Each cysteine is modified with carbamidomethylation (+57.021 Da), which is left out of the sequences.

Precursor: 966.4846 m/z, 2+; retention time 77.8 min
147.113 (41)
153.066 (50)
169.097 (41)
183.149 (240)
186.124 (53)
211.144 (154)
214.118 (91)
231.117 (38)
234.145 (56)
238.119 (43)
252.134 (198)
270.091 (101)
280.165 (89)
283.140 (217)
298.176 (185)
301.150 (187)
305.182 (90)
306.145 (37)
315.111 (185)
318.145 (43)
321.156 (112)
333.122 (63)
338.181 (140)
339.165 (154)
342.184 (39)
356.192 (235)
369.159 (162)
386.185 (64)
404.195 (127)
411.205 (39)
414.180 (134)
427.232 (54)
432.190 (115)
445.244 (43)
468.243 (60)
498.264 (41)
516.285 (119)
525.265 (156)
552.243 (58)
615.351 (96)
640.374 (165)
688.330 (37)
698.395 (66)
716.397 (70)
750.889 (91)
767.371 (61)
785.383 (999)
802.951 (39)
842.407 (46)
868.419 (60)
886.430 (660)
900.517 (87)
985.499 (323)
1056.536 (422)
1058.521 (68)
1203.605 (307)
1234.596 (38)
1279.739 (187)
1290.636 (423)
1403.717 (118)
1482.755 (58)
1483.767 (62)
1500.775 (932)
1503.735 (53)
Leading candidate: GGVSMPLSFAVTPYGYASK
Reliability: 0.99
Modifications: none; Molecular formula: C89H134N20O26S; Calculated monoisotopic mass: 1930.9499 Da; Explained intensity: 73%; Bond coverage: 16 of 18; From protein: Myomesin-1 (Myom1, Q62234); Position in protein: 364-382; Protein's organism: Mus musculus; Observed mass: 1930.955 Da
Peak identities:
147.113 (41) y1
153.066 (50) ?
169.097 (41) ?
183.149 (240) internal PL-28
186.124 (53) a3
211.144 (154) internal PL
214.118 (91) b3
231.117 (38) ?
234.145 (56) y2
238.119 (43) ?
252.134 (198) ?
270.091 (101) ?
280.165 (89) internal PLS-18
283.140 (217) b4-18
298.176 (185) internal PLS
301.150 (187) b4
305.182 (90) y3
306.145 (37) internal SFA
315.111 (185) ?
318.145 (43) internal VSM
321.156 (112) ?
333.122 (63) ?
338.181 (140) ?
339.165 (154) ?
342.184 (39) internal MPL
356.192 (235) ?
369.159 (162) ?
386.185 (64) ?
404.195 (127) a5
411.205 (39) ?
414.180 (134) b5-18
427.232 (54) ?
432.190 (115) b5
445.244 (43) internal PLSF
468.243 (60) y4
498.264 (41) ?
516.285 (119) internal PLSFA
525.265 (156) y5
552.243 (58) internal PYGYA
615.351 (96) internal PLSFAV
640.374 (165) ?
688.330 (37) y6
698.395 (66) ?
716.397 (70) ?
750.889 (91) y14^2+
767.371 (61) y7-18
785.383 (999) y7
802.951 (39) ?
842.407 (46) ?
868.419 (60) y8-18
886.430 (660) y8
900.517 (87) ?
985.499 (323) y9
1056.536 (422) y10
1058.521 (68) ?
1203.605 (307) y11
1234.596 (38) ?
1279.739 (187) ?
1290.636 (423) y12
1403.717 (118) y13
1482.755 (58) y14-18
1483.767 (62) y14-18 M+1
1500.775 (932) y14
1503.735 (53) ?

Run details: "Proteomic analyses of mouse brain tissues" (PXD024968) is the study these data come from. The sample is from Mus musculus. Proteins were digested with trypsin. Mass spectrometer Q Exactive HF, fragmentation HCD.